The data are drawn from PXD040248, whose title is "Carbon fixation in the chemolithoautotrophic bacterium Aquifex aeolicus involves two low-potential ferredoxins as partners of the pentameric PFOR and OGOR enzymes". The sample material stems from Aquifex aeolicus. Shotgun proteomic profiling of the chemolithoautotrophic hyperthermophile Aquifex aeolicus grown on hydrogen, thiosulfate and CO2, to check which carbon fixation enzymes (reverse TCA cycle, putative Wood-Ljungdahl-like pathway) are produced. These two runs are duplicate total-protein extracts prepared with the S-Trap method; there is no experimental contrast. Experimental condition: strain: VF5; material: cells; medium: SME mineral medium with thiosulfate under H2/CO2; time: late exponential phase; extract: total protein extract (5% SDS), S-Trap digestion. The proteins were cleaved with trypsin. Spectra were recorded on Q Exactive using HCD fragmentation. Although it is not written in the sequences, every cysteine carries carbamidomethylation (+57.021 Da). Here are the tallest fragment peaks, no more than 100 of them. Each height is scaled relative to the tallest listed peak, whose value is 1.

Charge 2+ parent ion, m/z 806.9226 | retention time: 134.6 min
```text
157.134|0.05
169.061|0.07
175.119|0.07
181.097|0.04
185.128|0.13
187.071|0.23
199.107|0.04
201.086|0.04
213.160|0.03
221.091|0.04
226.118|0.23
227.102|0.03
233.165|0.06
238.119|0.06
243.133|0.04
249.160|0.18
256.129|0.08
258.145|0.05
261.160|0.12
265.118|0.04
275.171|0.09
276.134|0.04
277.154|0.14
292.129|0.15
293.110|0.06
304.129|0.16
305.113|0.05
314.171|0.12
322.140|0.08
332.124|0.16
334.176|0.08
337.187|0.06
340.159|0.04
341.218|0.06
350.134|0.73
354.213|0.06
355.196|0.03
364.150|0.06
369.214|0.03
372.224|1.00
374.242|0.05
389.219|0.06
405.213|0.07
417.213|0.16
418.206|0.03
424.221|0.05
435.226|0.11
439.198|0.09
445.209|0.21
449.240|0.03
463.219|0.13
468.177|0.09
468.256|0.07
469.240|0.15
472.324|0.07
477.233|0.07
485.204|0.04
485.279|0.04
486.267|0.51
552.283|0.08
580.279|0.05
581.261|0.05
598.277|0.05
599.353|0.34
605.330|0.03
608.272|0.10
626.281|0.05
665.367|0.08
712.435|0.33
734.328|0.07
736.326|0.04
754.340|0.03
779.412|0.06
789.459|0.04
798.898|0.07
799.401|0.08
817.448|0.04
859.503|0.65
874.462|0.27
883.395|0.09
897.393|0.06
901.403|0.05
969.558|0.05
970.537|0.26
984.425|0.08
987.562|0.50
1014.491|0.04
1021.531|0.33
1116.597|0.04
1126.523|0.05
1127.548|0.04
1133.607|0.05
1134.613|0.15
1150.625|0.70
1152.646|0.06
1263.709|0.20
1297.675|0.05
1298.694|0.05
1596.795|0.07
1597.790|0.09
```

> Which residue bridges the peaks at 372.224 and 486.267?
Subtraction gives 114.043, which matches the residue mass of asparagine (N) (114.043).

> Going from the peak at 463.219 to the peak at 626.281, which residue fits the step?
Spacing 163.062 -> tyrosine (Y), residue mass 163.063.

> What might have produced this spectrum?
EGYLYQFILNPQK
Probability: 99%

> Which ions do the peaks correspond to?
ion	m/z
b2-H2O	169.061
b2	187.071
internal GY	221.091
internal PQ	226.118
internal FI-CO	233.165
internal YL-CO	249.160
y2-NH3	258.145
internal FI	261.160
y2	275.171
internal QF	276.134
internal YL	277.154
internal YQ	292.129
a3	322.140
b3-H2O	332.124
internal GYL	334.176
internal NPQ	340.159
internal ILN	341.218
b3	350.134
y3-H2O	354.213
y3-NH3	355.196
y3	372.224
internal FIL	374.242
internal QFI	389.219
internal LYQ	405.213
a4	435.226
internal YQF	439.198
b4-H2O	445.209
b4	463.219
y4-H2O	468.256
y4-NH3	469.240
y4	486.267
internal LYQF	552.283
y5	599.353
b5-H2O	608.272
b5	626.281
y6	712.435
b6-H2O	736.326
b6	754.340
y7	859.503
b7-H2O	883.395
b7	901.403
y8-NH3	970.537
y8	987.562
b8	1014.491
y9-NH3	1133.607
y9	1150.625
y10	1263.709

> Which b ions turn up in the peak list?
b2, b3, b4, b5, b6, b7 and b8.